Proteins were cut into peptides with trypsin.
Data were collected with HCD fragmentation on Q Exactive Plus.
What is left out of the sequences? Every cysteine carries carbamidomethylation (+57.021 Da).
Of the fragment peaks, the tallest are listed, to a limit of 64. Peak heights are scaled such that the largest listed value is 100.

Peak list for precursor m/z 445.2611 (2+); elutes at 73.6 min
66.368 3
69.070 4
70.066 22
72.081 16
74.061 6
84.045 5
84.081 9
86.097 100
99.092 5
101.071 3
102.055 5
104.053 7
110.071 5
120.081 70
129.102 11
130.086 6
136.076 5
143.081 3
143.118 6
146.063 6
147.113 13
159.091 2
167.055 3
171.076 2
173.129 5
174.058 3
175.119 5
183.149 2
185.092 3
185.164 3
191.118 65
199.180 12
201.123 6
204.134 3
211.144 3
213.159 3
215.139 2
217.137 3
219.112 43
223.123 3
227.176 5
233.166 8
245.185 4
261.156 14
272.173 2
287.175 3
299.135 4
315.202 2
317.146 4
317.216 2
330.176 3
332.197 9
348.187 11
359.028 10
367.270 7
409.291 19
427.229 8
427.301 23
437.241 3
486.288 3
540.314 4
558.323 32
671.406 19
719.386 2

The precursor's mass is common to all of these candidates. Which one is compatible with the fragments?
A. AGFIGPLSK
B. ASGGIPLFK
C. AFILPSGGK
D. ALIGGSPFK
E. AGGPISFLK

C fits best.

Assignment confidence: 99%
Fragment assignments: 70.066: imm(P) | 84.081: imm(K-NH3) | 86.097: imm(L/I) | 120.081: imm(F) | 129.102: y_1-H2O | 130.086: y_1-NH3 | 147.113: y_1 | 183.149: internal LP-CO | 185.092: internal PS | 191.118: a_2 | 199.180: internal IL-CO | 204.134: y_2 | 211.144: internal LP | 219.112: b_2 | 223.123: y_5 2+ | 227.176: internal IL | 261.156: y_3 | 299.135: internal PSGG | 330.176: y_4-H2O | 332.197: b_3 | 348.187: y_4 | 427.229: y_5-H2O | 540.314: y_6-H2O | 558.323: y_6 | 671.406: y_7